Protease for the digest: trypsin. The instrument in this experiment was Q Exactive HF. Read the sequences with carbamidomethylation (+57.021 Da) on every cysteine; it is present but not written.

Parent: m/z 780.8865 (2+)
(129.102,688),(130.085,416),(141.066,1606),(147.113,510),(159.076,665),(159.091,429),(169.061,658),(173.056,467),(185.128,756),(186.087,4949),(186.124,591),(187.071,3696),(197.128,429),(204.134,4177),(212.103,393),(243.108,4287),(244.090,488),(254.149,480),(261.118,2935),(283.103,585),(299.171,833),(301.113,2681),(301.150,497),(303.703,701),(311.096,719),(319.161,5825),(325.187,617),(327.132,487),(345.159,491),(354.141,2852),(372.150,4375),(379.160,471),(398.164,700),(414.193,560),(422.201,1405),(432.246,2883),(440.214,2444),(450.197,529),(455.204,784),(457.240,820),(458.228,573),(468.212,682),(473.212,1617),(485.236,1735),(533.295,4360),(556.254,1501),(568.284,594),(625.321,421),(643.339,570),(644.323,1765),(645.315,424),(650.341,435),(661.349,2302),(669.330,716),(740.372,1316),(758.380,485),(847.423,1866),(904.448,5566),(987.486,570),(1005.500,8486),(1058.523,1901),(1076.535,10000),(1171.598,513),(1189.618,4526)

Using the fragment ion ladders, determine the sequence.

At charge 2+, a precursor m/z of 780.8865 gives a neutral mass of 1559.758 Da.

y ladder (C-terminus first), start = water + proton (19.018):
y1 147.113: +128.095 = K
y2 204.134: +57.021 = G
y3 319.161: +115.027 = D
y4 432.246: +113.085 = L/I
y5 533.295: +101.049 = T
y6 661.349: +128.054 = Q
y7 847.423: +186.074 = W
y8 904.448: +57.025 = G
y9 1005.500: +101.052 = T
y10 1076.535: +71.035 = A
y11 1189.618: +113.083 = L/I
From the final y ion to the full peptide (MH+): 371.15 = an unassigned stretch

The b-ion series, read from the N-terminus, with a start of 1.007 (one proton):
b ion 187.071: +186.064 = maybe W, or A + D, or E + G; order not shown
b ion 244.090: +57.019 = G
b ion 372.150: +128.060 = Q
b ion 485.236: +113.086 = L/I

From these steps alone: {186.064}GQLATGWQTLDGK. Any L could be I.

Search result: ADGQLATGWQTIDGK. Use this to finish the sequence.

AD accounts for the 186.064 gap (calc. 186.064).
Calculated mass 1559.758 Da; observed 1559.758 Da.

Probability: 99%
Peaks accounted for: y10 (1076.535); y9 (1005.500); y3 (319.161); y8 (904.448); GQ internal (186.087); y11 (1189.618); b4 (372.150); y5 (533.295); y2 (204.134); b2 (187.071); y4 (432.246); b4-18 (354.141); DGQ internal (301.113); y6 (661.349); y10-18 (1058.523); y7 (847.423); y6-17 (644.323); b5 (485.236); TGWQ internal (473.212); GQL internal (299.171); a5 (457.240); LA internal (185.128); y1-18 (129.102); b5-17 (468.212); a2 (159.076); b2-18 (169.061); y2-18 (186.124); y9-18 (987.486); y6-18 (643.339); y11-18 (1171.598); y1 (147.113); y3-18 (301.150); b3 (244.090); DG internal (173.056); y12-18^2+ (650.341); immonium W (159.091); y1-17 (130.085)